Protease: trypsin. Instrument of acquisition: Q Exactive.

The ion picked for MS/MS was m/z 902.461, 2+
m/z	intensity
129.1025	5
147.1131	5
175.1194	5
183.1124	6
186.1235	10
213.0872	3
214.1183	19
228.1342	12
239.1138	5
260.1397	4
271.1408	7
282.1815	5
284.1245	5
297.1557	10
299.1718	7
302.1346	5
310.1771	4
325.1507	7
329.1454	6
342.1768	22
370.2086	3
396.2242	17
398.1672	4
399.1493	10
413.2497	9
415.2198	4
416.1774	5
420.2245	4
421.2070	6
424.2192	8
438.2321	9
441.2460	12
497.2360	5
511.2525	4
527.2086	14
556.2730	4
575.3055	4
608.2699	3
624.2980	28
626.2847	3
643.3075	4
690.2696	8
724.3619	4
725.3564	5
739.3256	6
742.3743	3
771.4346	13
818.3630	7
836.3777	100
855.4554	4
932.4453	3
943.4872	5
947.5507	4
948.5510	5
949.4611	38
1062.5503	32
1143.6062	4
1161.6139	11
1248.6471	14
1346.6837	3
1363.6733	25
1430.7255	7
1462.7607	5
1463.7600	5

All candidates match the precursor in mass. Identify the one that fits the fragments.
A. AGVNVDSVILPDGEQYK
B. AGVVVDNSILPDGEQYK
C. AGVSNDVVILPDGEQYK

A (AGVNVDSVILPDGEQYK). b and y ions with a match: 18 for A, 11 for B and 13 for C.

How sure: 99%
Matched peaks: 147.1131 (y1 +K); 310.1771 (y2 +Y); 438.2321 (y3 +Q); 624.2980 (y5 +GE); 739.3256 (y6 +D); 836.3777 (y7 +P); 949.4611 (y8 +L); 1062.5503 (y9 +I); 1161.6139 (y10 +V); 1248.6471 (y11 +S); 1363.6733 (y12 +D); 228.1342 (b3 +AGV); 342.1768 (b4 +N); 441.2460 (b5 +V); 556.2730 (b6 +D); 643.3075 (b7 +S); 742.3743 (b8 +V); 855.4554 (b9 +I); 129.1025 (y1-H2O); 420.2245 (y3-H2O); 421.2070 (y3-NH3); 818.3630 (y7-H2O); 1143.6062 (y10-H2O); 325.1507 (b4-NH3); 424.2192 (b5-NH3); 724.3619 (b8-H2O); 413.2497 (a5); 186.1235 (internal-VN-CO); 213.0872 (internal-PD); 214.1183 (internal-VN); 271.1408 (internal-GVN); 284.1245 (internal-VDS-H2O); 302.1346 (internal-VDS); 329.1454 (internal-NVD); 370.2086 (internal-GVNV); 399.1493 (internal-PDGE); 415.2198 (internal-DSVI); 416.1774 (internal-NVDS); 527.2086 (internal-PDGEQ); 690.2696 (internal-PDGEQY)